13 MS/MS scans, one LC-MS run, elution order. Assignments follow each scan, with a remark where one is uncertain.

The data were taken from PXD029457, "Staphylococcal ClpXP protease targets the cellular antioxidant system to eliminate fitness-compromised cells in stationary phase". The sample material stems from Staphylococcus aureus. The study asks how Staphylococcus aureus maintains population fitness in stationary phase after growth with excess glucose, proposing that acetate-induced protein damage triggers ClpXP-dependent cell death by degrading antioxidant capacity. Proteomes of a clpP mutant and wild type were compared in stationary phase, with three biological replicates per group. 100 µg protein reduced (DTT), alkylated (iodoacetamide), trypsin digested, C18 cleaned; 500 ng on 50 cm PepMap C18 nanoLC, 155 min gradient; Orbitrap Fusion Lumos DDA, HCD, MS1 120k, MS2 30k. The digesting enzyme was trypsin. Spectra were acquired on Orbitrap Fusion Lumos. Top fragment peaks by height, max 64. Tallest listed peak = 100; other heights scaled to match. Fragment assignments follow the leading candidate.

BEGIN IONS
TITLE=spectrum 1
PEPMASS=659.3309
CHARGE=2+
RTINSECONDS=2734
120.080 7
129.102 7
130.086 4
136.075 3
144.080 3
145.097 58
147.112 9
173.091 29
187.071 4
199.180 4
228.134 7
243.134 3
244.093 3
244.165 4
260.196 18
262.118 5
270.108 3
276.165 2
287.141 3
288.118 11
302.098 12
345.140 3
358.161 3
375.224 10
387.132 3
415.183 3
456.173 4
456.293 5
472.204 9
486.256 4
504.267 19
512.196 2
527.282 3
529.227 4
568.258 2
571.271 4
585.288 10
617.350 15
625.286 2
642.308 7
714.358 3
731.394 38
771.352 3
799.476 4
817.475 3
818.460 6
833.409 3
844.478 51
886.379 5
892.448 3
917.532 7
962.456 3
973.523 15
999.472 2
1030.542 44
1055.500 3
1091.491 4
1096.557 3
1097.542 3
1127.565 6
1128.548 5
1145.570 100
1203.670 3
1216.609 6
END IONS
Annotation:
m/z 129.102: y1-18
m/z 130.086: y1-17
m/z 145.097: a2
m/z 147.112: y1
m/z 173.091: b2
m/z 187.071: int(AD)
m/z 228.134: int(LN)
m/z 243.134: int(EL)
m/z 244.093: int(ADG)
m/z 260.196: y2
m/z 270.108: b3-18
m/z 288.118: b3
m/z 302.098: int(DGE)
m/z 345.140: b4
m/z 358.161: int(IED)
m/z 375.224: y3
m/z 415.183: int(DGEL)
m/z 456.173: b5-18
m/z 472.204: int(NIED)
m/z 486.256: y4-18
m/z 504.267: y4
m/z 617.350: y5
m/z 731.394: y6
m/z 844.478: y7
m/z 973.523: y8
m/z 1030.542: y9
m/z 1127.565: y10-18
m/z 1128.548: y10-17
m/z 1145.570: y10
m/z 1216.609: y11
What it could be:
- TADGELNIEDIK - 99%
Peptide ends: one end was not made by the enzyme | Order taken from the database: none

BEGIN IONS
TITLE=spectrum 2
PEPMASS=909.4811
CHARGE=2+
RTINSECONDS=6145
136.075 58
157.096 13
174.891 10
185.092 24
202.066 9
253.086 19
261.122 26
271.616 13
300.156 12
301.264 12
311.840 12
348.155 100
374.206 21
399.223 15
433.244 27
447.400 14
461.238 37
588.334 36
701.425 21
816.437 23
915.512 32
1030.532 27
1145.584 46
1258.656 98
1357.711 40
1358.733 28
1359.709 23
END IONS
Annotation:
m/z 136.075: imm. Y
m/z 157.096: a2
m/z 185.092: b2
m/z 261.122: int(PY)
m/z 300.156: int(K[+42.0106]E)
m/z 348.155: b3
m/z 374.206: int(PYI)
m/z 399.223: int(DIK[+42.0106])
m/z 433.244: a4
m/z 461.238: b4
m/z 588.334: y5
m/z 701.425: y6
m/z 816.437: y7
m/z 915.512: y8
m/z 1030.532: y9
m/z 1145.584: y10
m/z 1258.656: y11
m/z 1357.711: y12
What it could be:
- SPYIVLDDVDIK[+42.0106]EAAK - 85%
Order taken from the database: S1-P2, K12-K16

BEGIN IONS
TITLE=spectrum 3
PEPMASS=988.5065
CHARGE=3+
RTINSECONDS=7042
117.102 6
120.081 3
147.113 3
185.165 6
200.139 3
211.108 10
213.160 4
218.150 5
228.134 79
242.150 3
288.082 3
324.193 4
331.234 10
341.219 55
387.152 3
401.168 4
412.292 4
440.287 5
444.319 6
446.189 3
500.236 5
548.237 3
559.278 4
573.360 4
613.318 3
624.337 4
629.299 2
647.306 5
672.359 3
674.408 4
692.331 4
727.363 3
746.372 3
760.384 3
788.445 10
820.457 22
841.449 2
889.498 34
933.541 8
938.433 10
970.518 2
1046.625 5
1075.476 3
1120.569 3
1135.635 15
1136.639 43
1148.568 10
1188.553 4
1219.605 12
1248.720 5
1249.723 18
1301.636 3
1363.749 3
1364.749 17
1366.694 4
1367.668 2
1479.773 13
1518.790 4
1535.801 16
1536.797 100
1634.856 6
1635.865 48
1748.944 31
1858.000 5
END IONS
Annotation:
m/z 120.081: imm. F
m/z 147.113: y1
m/z 185.165: a2
m/z 213.160: b2
m/z 624.337: y6
m/z 820.457: y8
m/z 933.541: y9
m/z 938.433: b10
m/z 1046.625: y10
m/z 1120.569: a12
m/z 1148.568: b12
m/z 1219.605: b13
m/z 1367.668: y26-17^2
What it could be:
- IVNGGSHSDAPIAFQEFM[+15.9949]ILPVGATTFK - 90%
Peptide ends: one end was not made by the enzyme | Order taken from the database: I1-V2, N3-A10, P11-I12, F14-M18, P21-V22, G23-F27

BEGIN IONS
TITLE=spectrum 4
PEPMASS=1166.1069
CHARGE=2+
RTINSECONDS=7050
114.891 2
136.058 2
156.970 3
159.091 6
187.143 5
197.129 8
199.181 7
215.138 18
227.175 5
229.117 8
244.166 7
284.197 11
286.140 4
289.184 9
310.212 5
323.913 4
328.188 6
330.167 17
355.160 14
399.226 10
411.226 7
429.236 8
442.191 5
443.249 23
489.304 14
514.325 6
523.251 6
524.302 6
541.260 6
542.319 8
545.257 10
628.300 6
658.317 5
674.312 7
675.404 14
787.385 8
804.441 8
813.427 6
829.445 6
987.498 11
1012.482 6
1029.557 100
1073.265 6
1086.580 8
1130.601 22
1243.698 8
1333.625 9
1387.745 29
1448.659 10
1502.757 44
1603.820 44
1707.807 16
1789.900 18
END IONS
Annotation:
m/z 159.091: imm. W
m/z 187.143: a2
m/z 197.129: b2-18
m/z 215.138: b2
m/z 229.117: int(LD)
m/z 289.184: y3
m/z 310.212: b3-18
m/z 328.188: int(LDV)
m/z 330.167: int(TLD)
m/z 355.160: int(PQE)
m/z 399.226: int(SITP)
m/z 429.236: int(TLDV)
m/z 442.191: int(PQES)
m/z 443.249: b4
m/z 489.304: y5
m/z 514.325: a5
m/z 524.302: b5-18
m/z 541.260: int(PQESV)
m/z 542.319: b5
m/z 675.404: y7
m/z 804.441: y8
m/z 829.445: b7
m/z 1029.557: y10
m/z 1130.601: y11
m/z 1243.698: y12
m/z 1387.745: y14
m/z 1502.757: y15
m/z 1603.820: y16
m/z 1789.900: y17
What it could be:
- LTLDVWTN[+0.9840]GSITPQESVSLAAK - 99%
Order taken from the database: L1-T2, L3-D4, G9-S10, P13-Q14, S16-V17, S18-L19, A20-K22

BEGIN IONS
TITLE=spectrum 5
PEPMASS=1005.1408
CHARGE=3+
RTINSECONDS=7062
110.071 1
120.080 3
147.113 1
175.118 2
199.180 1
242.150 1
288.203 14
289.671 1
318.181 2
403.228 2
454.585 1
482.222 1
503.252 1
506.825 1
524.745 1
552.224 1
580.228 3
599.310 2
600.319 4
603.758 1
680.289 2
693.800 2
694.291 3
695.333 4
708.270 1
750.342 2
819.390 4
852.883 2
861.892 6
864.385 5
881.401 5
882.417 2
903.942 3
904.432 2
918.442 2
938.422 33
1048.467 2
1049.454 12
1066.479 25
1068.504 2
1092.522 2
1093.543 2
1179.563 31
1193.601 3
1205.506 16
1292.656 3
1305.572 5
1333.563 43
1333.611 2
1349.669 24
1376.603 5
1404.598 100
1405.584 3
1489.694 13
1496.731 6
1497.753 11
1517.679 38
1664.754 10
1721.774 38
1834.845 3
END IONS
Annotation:
m/z 110.071: imm. H
m/z 120.080: imm. F
m/z 175.118: y1
m/z 242.150: int(IQ)
m/z 288.203: y2
m/z 318.181: int(LFG)
m/z 403.228: y3
m/z 524.745: y9-18^2
m/z 552.224: a5
m/z 580.228: b5
m/z 693.800: b12-18^2
m/z 694.291: b12-17^2
m/z 695.333: y5
m/z 708.270: b6
m/z 750.342: b13-18^2
m/z 852.883: b15-17^2
m/z 864.385: b7
m/z 881.401: y7
m/z 938.422: y8
m/z 1048.467: y9-18
m/z 1049.454: y9-17
m/z 1066.479: y9
m/z 1179.563: y10
m/z 1205.506: b10
m/z 1292.656: y11
m/z 1305.572: a11
m/z 1333.563: b11
m/z 1349.669: y12
m/z 1376.603: a12
m/z 1404.598: b12
m/z 1489.694: a13
m/z 1496.731: y13
m/z 1517.679: b13
m/z 1664.754: b14
m/z 1721.774: b15
m/z 1834.845: b16
What it could be:
- C[+39.9949]LDAHQRPEDQALFGIIQGGEYEDLR - 70%

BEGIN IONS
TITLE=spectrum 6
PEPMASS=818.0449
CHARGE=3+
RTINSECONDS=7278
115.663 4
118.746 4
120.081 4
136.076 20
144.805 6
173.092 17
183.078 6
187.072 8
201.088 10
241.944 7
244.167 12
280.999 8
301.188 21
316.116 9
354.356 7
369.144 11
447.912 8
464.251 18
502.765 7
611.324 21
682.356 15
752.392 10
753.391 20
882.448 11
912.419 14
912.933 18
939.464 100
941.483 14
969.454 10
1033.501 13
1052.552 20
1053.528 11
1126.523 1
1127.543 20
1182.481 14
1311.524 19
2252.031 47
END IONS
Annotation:
m/z 120.081: imm. F
m/z 136.076: imm. Y
m/z 173.092: a2
m/z 183.078: b2-18
m/z 187.072: int(AD)
m/z 201.088: b2
m/z 244.167: y2
m/z 301.188: y3
m/z 316.116: int(ADE)
m/z 369.144: b4-18
m/z 464.251: y4
m/z 611.324: y5
m/z 682.356: y6
m/z 753.391: y7
m/z 882.448: y8
m/z 912.419: y17^2
m/z 939.464: y9
m/z 1033.501: y19^2
m/z 1052.552: y10
m/z 1126.523: y21^2
m/z 1182.481: b11-18
m/z 1311.524: b12-18
m/z 2252.031: y21
What it could be:
- EAADELGLSYEEAIGEAAFYGPK plus a sodium ion in place of a proton (+21.982 Da), site not determined - 90%

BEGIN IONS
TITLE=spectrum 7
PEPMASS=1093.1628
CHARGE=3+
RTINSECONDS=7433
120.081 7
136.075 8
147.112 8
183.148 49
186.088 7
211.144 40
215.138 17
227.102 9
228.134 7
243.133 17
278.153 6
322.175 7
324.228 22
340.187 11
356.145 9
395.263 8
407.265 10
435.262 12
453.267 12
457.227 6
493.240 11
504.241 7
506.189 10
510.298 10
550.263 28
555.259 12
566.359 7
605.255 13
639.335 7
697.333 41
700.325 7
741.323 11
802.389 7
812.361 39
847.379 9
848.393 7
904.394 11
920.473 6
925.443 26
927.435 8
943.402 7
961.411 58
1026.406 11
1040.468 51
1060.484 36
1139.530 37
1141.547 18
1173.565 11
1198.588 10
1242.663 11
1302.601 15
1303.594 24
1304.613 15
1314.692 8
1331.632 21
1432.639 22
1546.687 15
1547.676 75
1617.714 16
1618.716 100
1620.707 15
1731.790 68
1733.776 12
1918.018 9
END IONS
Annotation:
m/z 120.081: imm. F
m/z 136.075: imm. Y
m/z 147.112: y1
m/z 278.153: y2
m/z 322.175: int(IPE-18)
m/z 340.187: int(IPE)
m/z 356.145: int(PEE)
m/z 457.227: int(DVLE)
m/z 506.189: b4
m/z 555.259: y4
m/z 605.255: b5
m/z 700.325: b6-18
m/z 741.323: y6
m/z 847.379: b7
m/z 904.394: y7
m/z 943.402: y8-18
m/z 961.411: y8
m/z 1060.484: y9
m/z 1173.565: y10
m/z 1331.632: y12
m/z 1733.776: y16
What it could be:
- FDQDVLEVIPEEQ[+0.9840]GDTEGTLVGYADNYMK picked at isotope +1 - 70%
- FDQDVLEVIPEEQGDTEGTLVGYADNYMK picked at isotope +2 - 15%

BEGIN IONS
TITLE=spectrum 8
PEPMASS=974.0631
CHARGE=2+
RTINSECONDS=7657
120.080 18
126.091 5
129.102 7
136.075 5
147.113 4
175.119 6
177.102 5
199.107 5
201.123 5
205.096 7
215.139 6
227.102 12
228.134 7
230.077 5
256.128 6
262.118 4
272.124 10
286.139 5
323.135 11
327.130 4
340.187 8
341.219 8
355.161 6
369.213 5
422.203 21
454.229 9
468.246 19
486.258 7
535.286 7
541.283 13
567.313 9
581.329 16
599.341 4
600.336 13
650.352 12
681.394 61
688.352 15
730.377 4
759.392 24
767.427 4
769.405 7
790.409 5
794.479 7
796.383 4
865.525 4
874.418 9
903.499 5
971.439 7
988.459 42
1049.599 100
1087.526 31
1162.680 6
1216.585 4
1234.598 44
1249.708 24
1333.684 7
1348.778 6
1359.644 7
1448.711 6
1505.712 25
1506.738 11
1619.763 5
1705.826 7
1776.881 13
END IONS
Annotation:
m/z 129.102: y1-18
m/z 147.113: y1
m/z 228.134: int(GAV)
m/z 256.128: int(PSA)
m/z 272.124: b3
m/z 323.135: int(PN[-17.0265]GA)
m/z 341.219: int(GAVI)
m/z 369.213: int(LPSA)
m/z 422.203: int(PN[-17.0265]GAV)
m/z 468.246: b5-18
m/z 486.258: b5
m/z 535.286: int(PN[-17.0265]GAVI)
m/z 567.313: y6-17
m/z 581.329: b6-18
m/z 599.341: b6
m/z 681.394: y7
m/z 767.427: b8-18
m/z 794.479: y8
m/z 865.525: y9
m/z 1049.599: y11
m/z 1162.680: y12
m/z 1249.708: y13
m/z 1348.778: y14
What it could be:
- DGVLTLVSLPSAIPN[-17.0265]GAVIK - 70%

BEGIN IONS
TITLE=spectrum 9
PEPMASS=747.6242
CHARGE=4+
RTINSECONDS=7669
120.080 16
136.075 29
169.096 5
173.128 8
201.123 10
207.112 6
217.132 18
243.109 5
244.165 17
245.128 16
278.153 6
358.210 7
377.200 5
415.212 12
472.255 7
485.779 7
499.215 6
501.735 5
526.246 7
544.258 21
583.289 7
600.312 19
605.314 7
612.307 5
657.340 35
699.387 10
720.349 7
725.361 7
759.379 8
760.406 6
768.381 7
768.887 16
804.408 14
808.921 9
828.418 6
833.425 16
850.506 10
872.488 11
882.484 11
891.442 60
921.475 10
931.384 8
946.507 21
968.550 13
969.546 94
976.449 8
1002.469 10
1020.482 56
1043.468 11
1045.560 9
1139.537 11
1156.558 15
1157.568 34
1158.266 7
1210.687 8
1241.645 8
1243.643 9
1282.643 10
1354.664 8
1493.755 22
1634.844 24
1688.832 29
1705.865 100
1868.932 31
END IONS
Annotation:
m/z 120.080: imm. F
m/z 136.075: imm. Y
m/z 173.128: int(TV-28)
m/z 201.123: int(TV)
m/z 217.132: a2
m/z 243.109: int(NQ)
m/z 245.128: b2
m/z 278.153: y2
m/z 358.210: b3
m/z 415.212: y3
m/z 472.255: b4
m/z 501.735: y8-18^2
m/z 526.246: y4-18
m/z 544.258: y4
m/z 583.289: b5-17
m/z 600.312: b5
m/z 657.340: y5
m/z 699.387: b6
m/z 759.379: b14-18^2
m/z 768.381: b14^2
m/z 804.408: y6
m/z 808.921: b15-18^2
m/z 828.418: b7
m/z 891.442: y7
m/z 1002.469: y8-18
m/z 1020.482: y8
m/z 1157.568: b21-17^2
m/z 1634.844: b15
m/z 1688.832: b16-17
m/z 1705.865: b16
m/z 1868.932: b17
What it could be:
- PFLNQVENNGIAHTVAYVESFIEHMK - 99%
Order taken from the database: P1-F2, N8-T14, M25-K26

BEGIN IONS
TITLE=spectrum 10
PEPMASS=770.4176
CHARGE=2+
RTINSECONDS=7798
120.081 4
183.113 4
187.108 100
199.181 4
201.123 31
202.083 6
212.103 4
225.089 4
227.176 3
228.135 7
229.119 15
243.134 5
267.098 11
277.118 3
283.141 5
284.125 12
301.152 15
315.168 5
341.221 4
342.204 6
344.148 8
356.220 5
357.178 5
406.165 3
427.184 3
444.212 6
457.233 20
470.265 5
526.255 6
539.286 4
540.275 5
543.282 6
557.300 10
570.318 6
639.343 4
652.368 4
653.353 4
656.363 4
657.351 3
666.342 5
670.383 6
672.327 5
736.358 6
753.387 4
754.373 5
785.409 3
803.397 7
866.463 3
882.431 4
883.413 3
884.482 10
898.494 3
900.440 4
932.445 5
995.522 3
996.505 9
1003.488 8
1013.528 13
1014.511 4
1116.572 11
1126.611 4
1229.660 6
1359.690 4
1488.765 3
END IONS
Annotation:
m/z 187.108: y2
m/z 199.181: int(LI-28)
m/z 201.123: a2
m/z 202.083: int(SN)
m/z 212.103: int(NP)
m/z 227.176: int(LI)
m/z 228.135: int(NI)
m/z 229.119: b2
m/z 243.134: int(IE)
m/z 283.141: y3-18
m/z 284.125: y3-17
m/z 301.152: y3
m/z 315.168: int(ISN)
m/z 341.221: int(LIN)
m/z 342.204: b3
m/z 344.148: int(DLD)
m/z 356.220: int(IEL)
m/z 357.178: int(NIE)
m/z 444.212: int(SNIE)
m/z 457.233: b4
m/z 470.265: int(NIEL)
m/z 570.318: b5
m/z 639.343: b6-18
m/z 656.363: y6
m/z 657.351: b6
m/z 753.387: b7-18
m/z 754.373: b7-17
m/z 866.463: b8-18
m/z 884.482: b8
m/z 995.522: b9-18
m/z 996.505: b9-17
m/z 1013.528: b9
m/z 1126.611: b10
What it could be:
- LDLDISNIELINPA - 99%
Peptide ends: one end was not made by the enzyme | Order taken from the database: L1-D2, N7-I8, P13-A14

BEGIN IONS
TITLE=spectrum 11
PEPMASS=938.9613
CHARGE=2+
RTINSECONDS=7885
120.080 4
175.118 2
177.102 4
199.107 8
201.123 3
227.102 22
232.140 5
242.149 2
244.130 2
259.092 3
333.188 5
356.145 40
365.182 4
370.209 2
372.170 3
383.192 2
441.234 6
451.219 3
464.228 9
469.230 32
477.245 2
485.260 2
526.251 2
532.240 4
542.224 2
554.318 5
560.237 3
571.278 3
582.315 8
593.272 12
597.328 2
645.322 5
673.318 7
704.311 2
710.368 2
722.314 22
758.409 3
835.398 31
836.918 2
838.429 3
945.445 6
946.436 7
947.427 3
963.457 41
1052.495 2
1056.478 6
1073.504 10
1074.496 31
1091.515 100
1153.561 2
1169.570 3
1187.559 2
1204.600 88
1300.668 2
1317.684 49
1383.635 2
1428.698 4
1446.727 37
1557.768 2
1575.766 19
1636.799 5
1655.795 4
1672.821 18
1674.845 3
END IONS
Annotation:
m/z 120.080: imm. F
m/z 175.118: y1
m/z 177.102: a2
m/z 199.107: int(PE-28)
m/z 227.102: int(PE)
m/z 232.140: y2
m/z 242.149: int(IQ)
m/z 259.092: int(EE)
m/z 333.188: y3
m/z 356.145: int(PEE)
m/z 370.209: int(IQQ)
m/z 464.228: y4
m/z 469.230: int(PEEL)
m/z 485.260: int(EELI)
m/z 532.240: a5
m/z 542.224: b5-18
m/z 560.237: b5
m/z 582.315: int(PEELI)
m/z 593.272: y5
m/z 645.322: a6
m/z 673.318: b6
m/z 710.368: int(PEELIQ)
m/z 722.314: y6
m/z 835.398: y7
m/z 836.918: y14^2
m/z 945.445: y8-18
m/z 946.436: y8-17
m/z 963.457: y8
m/z 1073.504: y9-18
m/z 1074.496: y9-17
m/z 1091.515: y9
m/z 1204.600: y10
m/z 1300.668: y11-17
m/z 1317.684: y11
m/z 1446.727: y12
m/z 1557.768: y13-18
m/z 1575.766: y13
m/z 1655.795: y14-17
m/z 1672.821: y14
What it could be:
- GFPEELIQQIEEMTGR - 99%
Peptide ends: one end was not made by the enzyme | Order taken from the database: G1-F2

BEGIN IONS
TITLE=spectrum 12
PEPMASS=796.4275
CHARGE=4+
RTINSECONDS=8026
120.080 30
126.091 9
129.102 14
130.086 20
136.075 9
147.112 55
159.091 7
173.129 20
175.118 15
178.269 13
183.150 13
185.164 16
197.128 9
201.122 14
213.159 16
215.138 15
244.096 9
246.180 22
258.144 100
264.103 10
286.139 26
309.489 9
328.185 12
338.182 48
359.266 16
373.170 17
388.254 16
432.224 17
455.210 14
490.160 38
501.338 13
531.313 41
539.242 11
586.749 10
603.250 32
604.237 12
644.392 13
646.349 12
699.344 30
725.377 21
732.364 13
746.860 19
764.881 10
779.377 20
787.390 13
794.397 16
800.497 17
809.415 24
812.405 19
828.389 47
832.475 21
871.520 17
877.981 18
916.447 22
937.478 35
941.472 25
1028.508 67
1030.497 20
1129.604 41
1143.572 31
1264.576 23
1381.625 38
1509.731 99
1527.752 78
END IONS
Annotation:
m/z 126.091: imm. K(ac)-17
m/z 129.102: y1-18
m/z 130.086: y1-17
m/z 147.112: y1
m/z 185.164: a2
m/z 213.159: b2
m/z 258.144: y2-17
m/z 328.185: b3
m/z 388.254: y3
m/z 501.338: y4
m/z 787.390: b7
m/z 800.497: y6
m/z 871.520: y7
m/z 877.981: y15^2
m/z 916.447: b8
m/z 1030.497: b9
m/z 1129.604: y9
m/z 1143.572: b10
What it could be:
- IVDVMTQENLITAPVNTTLEEAEK[+42.0106]ILQK - 40%

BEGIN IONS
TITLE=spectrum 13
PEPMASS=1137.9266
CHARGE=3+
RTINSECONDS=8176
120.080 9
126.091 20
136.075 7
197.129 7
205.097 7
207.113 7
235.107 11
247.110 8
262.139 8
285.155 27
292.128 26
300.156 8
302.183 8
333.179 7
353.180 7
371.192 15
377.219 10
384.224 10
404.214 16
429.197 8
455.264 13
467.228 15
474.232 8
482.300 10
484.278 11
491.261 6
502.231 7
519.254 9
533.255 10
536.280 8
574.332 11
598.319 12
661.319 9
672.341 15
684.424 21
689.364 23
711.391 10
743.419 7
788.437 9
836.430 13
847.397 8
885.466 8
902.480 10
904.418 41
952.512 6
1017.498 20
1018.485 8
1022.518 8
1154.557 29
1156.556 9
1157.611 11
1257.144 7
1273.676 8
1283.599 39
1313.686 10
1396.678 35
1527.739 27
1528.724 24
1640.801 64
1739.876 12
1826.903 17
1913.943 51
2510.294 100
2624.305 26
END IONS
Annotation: no assignments
What it could be: no confident match